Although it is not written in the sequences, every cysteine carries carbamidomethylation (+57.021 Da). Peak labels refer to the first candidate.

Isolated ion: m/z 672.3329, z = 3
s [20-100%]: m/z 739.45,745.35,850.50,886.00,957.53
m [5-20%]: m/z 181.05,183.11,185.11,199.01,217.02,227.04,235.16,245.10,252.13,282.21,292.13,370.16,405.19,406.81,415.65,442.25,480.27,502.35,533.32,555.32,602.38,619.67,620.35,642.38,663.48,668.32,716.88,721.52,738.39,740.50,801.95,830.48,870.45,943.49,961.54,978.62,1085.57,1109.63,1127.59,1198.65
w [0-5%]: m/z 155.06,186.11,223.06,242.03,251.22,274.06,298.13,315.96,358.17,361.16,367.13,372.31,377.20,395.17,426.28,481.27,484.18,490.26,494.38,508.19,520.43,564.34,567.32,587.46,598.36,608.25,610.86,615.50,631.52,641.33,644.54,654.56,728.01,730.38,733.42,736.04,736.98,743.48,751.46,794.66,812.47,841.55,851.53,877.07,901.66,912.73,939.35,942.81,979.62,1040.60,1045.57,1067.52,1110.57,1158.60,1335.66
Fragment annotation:
y1 185.11
b2-H2O 227.04
b2 245.10
y6^2 370.16
b4-H2O 395.17
y3 426.28
y4 555.32
y5 642.38
y11^2 668.32
y12^2 716.88
y6 739.45
y6 iso1 740.50
y13^2 745.35
y14^2 801.95
y15^2 850.50
y7 870.45
y16^2 886.00
y17^2 943.49
y8 957.53
y9 1085.57
b11-H2O 1127.59
y10 1198.65
y11 1335.66
Top candidate: EDAPIGPHLQSMPSEQIR[+10.0083], probability 99%
Mods: a heavy SILAC label on R18
Calculated mass: 2013.9817 Da
Bond coverage: 16 of 17
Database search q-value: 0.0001
Protein match: Eukaryotic translation initiation factor 3 subunit A (EIF3A, Q14152)
Position in protein: 503-520
Precursor neutral mass: 2013.977 Da
Residues whose order the peaks leave open: Q16-I17

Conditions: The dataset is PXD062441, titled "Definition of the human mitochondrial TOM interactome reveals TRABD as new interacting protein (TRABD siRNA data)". Source species: Homo sapiens. Recorded for this sample: strain: HEK293 Flp-In T-REx; material: whole cell lysate; medium: SILAC DMEM high glucose with 10% dialyzed FBS; time: 72 h after siRNA transfection; silac mix: TRABD siRNA versus non-targeting siRNA. Digestion: trypsin. Mass spectrometer: Orbitrap Ascend. Fragmentation method: HCD. Fragment masses are of low resolution, good to about 0.5 m/z.